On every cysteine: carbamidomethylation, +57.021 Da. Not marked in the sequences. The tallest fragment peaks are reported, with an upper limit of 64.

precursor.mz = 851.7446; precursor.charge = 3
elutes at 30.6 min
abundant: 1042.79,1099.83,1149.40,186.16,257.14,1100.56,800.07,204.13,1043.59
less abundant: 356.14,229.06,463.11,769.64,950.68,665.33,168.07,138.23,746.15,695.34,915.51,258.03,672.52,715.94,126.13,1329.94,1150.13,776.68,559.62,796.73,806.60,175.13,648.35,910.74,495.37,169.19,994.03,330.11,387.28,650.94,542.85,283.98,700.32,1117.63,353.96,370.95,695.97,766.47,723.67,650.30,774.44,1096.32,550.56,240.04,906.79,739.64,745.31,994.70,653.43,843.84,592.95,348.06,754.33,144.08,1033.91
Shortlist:
1. NAAVNPSAETPATPDKPSAGTQTGDR, very strong
Modifications: none
Molecular formula: C104H169N33O42
Calculated monoisotopic mass: 2552.2103 Da
Precursor error: +0.7 ppm
Backbone bonds with an ion: 12 of 25
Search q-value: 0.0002
Species: Methylorubrum extorquens
Observed mass: 2552.212 Da
Assigned peaks: 168.07 is b2-H2O, 175.13 is y1, 186.16 is b2, 229.06 is a3, 240.04 is b3-NH3, 257.14 is b3, 356.14 is b4, 665.33 is y13++, 695.34 is y21+++, 715.94 is y14++, 800.07 is y16++, 910.74 is b19++, 950.68 is y19++, 994.03 is y20++, 1042.79 is y21++, 1099.83 is y22++, 1100.56 is y11-NH3, 1117.63 is y11, 1149.40 is y23++

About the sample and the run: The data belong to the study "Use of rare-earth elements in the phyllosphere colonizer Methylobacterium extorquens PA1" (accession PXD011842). The sample under study is from Methylorubrum extorquens PA1. Sample details: strain: PA1; material: bacterial cells. Enzyme used for proteolysis: trypsin. MS2 spectra: HCD, acquired on Orbitrap Fusion. MS2 resolution: low (0.5 m/z tolerance).